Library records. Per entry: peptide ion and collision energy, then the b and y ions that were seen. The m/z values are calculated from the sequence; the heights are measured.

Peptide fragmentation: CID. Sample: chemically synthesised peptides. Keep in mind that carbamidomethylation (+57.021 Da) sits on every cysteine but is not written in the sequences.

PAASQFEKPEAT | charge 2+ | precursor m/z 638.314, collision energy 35
• 191.1026|10 y2
• 240.1343|180 b3
• 327.1663|120 b4
• 417.1980|589 y4
• 455.2249|350 b5
• 475.2349|180 y8^2+
• 478.7455|70 b9^2+
• 518.7509|150 y9^2+
• 543.2667|400 b10^2+
• 545.2930|579 y5
• 554.2695|140 y10^2+
• 578.7853|999 b11^2+
• 589.7880|90 y11^2+
• 602.2933|340 b6
• 674.3356|330 y6
• 731.3359|599 b7
• 821.4039|639 y7
• 859.4308|819 b8
• 949.4625|160 y8
• 956.4836|40 b9
• 1036.4945|320 y9
• 1085.5262|110 b10
• 1107.5317|410 y10
• 1156.5634|80 b11
• 1178.5688|100 y11

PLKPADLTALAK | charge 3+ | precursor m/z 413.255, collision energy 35
• 147.1128|162 y1
• 201.6392|50 y4^2+
• 211.1441|162 b2
• 218.1499|100 y2
• 252.1630|87 y5^2+
• 254.1681|87 b5^2+
• 308.7050|87 y6^2+
• 311.6816|599 b6^2+
• 331.2340|212 y3
• 339.2391|87 b3
• 366.2185|25 y7^2+
• 368.2236|500 b7^2+
• 401.7371|125 y8^2+
• 402.2711|562 y4
• 418.7475|12 b8^2+
• 436.2918|50 b4
• 450.2635|162 y9^2+
• 454.2660|237 b9^2+
• 503.3188|999 y5
• 507.3289|112 b5
• 510.8080|125 b10^2+
• 514.3110|812 y10^2+
• 546.3266|62 b11^2+
• 570.8530|462 y11^2+
• 616.4028|450 y6
• 622.3559|150 b6
• 731.4298|125 y7
• 735.4399|87 b7
• 802.4669|12 y8
• 899.5197|287 y9
• 907.5247|62 b9

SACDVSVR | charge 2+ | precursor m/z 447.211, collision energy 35
• 159.0764|70 b2
• 175.1190|30 y1
• 274.1874|40 y2
• 319.1071|60 b3
• 361.2194|310 y3
• 368.1763|999 y6^2+
• 403.6949|60 y7^2+
• 434.1340|50 b4
• 460.2878|90 y4
• 533.2025|90 b5
• 575.3148|260 y5
• 620.2344|10 b6
• 735.3454|360 y6

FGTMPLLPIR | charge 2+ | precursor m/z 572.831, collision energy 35
• 205.0972|10 b2
• 288.2030|60 y2
• 306.1448|120 b3
• 354.7420|100 y6^2+
• 385.2558|210 y3
• 420.2622|70 y7^2+
• 437.1853|140 b4
• 470.7860|10 y8^2+
• 498.3398|50 y4
• 499.2968|10 y9^2+
• 611.4239|30 y5
• 647.3221|20 b6
• 708.4767|999 y6
• 760.4062|90 b7
• 839.5172|60 y7
• 940.5648|20 y8
• 970.5430|10 b9

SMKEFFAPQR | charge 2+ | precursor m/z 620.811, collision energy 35
• 175.1190|30 y1
• 219.0798|40 b2
• 303.1775|30 y2
• 312.1465|10 b5^2+
• 347.1747|80 b3
• 383.2057|130 y6^2+
• 385.6807|10 b6^2+
• 400.2303|509 y3
• 421.1993|10 b7^2+
• 447.7271|60 y7^2+
• 469.7257|40 b8^2+
• 471.2674|430 y4
• 476.2173|400 b4
• 511.7745|999 y8^2+
• 533.7549|60 b9^2+
• 577.2948|140 y9^2+
• 618.3358|20 y5
• 623.2858|40 b5
• 765.4042|789 y6
• 770.3542|220 b6
• 841.3913|280 b7
• 894.4468|719 y7
• 938.4440|70 b8
• 1022.5418|130 y8
• 1066.5027|160 b9

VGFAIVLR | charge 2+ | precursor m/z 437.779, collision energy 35
• 157.0972|110 b2
• 175.1190|100 y1
• 288.2030|220 y2
• 304.1656|240 b3
• 359.7342|999 y6^2+
• 375.2027|420 b4
• 387.2714|739 y3
• 388.2449|170 y7^2+
• 488.2867|440 b5
• 500.3555|789 y4
• 571.3926|599 y5
• 587.3552|120 b6
• 700.4392|90 b7
• 718.4610|380 y6
• 775.4825|250 y7

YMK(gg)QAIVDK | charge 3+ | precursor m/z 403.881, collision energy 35
• 147.1128|40 y1
• 181.1077|10 y3^2+
• 237.6497|130 y4^2+
• 262.1397|80 y2
• 269.1281|60 b3^2+
• 273.1683|70 y5^2+
• 295.1111|150 b2
• 333.1574|370 b4^2+
• 337.1976|50 y6^2+
• 361.2082|999 y3
• 368.6760|260 b5^2+
• 425.2180|280 b6^2+
• 458.2665|330 y7^2+
• 474.2922|549 y4
• 474.7522|150 b7^2+
• 523.7868|60 y8^2+
• 532.2657|30 b8^2+
• 537.2490|50 b3
• 545.3293|509 y5
• 665.3076|60 b4
• 673.3879|20 y6
• 736.3447|150 b5
• 849.4287|10 b6

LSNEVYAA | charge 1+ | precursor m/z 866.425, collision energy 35
• 324.1554|10 y3
• 423.2238|20 y4
• 444.2089|50 b4
• 543.2773|490 b5
• 552.2664|10 y5
• 666.3093|50 y6
• 706.3406|729 b6
• 777.3777|999 b7

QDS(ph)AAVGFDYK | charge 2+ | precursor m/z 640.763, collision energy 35
• 244.0928|40 b2
• 310.1761|200 y2
• 364.6843|10 y6^2+
• 400.2029|30 y7^2+
• 411.0912|30 b3
• 425.2031|170 y3
• 482.1283|40 b4
• 519.2206|20 y9^2+
• 553.1654|80 b5
• 572.2715|110 y4
• 576.7341|40 y10^2+
• 629.2930|999 y5
• 652.2338|30 b6
• 709.2552|20 b7
• 728.3614|450 y6
• 799.3985|170 y7
• 856.3237|30 b8
• 870.4356|50 y8
• 971.3506|100 b9
• 1037.4340|60 y9
• 1134.4139|20 b10